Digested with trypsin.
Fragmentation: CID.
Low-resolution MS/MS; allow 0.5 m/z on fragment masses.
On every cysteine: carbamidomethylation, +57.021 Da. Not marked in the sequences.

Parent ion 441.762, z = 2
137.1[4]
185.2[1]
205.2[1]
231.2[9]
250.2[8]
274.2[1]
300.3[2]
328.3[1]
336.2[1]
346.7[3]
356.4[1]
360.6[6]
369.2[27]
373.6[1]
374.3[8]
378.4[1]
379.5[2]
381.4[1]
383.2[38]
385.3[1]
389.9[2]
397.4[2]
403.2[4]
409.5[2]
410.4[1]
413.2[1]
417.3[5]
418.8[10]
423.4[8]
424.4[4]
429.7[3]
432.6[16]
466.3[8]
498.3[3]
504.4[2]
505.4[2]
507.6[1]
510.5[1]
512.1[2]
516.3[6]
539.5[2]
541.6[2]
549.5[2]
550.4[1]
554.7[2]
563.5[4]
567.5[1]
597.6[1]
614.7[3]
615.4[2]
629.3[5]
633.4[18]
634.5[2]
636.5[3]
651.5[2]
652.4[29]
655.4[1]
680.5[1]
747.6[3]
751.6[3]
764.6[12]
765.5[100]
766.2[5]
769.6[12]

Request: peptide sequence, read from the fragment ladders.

The precursor sits at m/z 441.762 with charge 2+, so the neutral mass is 881.509 Da.

Series: y; read from: C-terminus; start: water plus a proton (19.018):
y2 231.2: +212.2 = a gap, perhaps D + P, or L/I + V
y3 417.3: +186.1 = W
y4 504.4: +87.1 = S
y5 633.4: +129.0 = E
y ion 769.6: +136.2 = an unassigned stretch
What is left from the last y ion to MH+: 112.9 = L/I

b ladder, starting at 1.007 for a proton, read from the N-terminus:
b ion 250.2: +249.2 = an unassigned stretch
b ion 466.3: +216.1 = a gap, perhaps D + T, or E + S
b ion 652.4: +186.1 = W
b ion 765.5: +113.1 = L/I
Last b -> MH+ - H2O (whole peptide): 99.0 = V

That gives L[gap 136.2]ESWLV; these steps do not settle the rest. Read L as L or I.

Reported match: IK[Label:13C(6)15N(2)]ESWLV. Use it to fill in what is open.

K[Label:13C(6)15N(2)] weighs 136.109, for the gap of 136.2.
The whole peptide comes to 881.510 Da, against 881.509 measured.

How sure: 99%
Peak assignments:
y2: 231.2
b2: 250.2
b6-H2O²⁺: 374.3
b6²⁺: 383.2
y3: 417.3
precursor-H2O²⁺: 432.6
b4: 466.3
y4: 504.4
y5-H2O: 615.4
y5: 633.4
b5: 652.4
b6-H2O: 747.6
y6-H2O: 751.6
b6: 765.5
y6: 769.6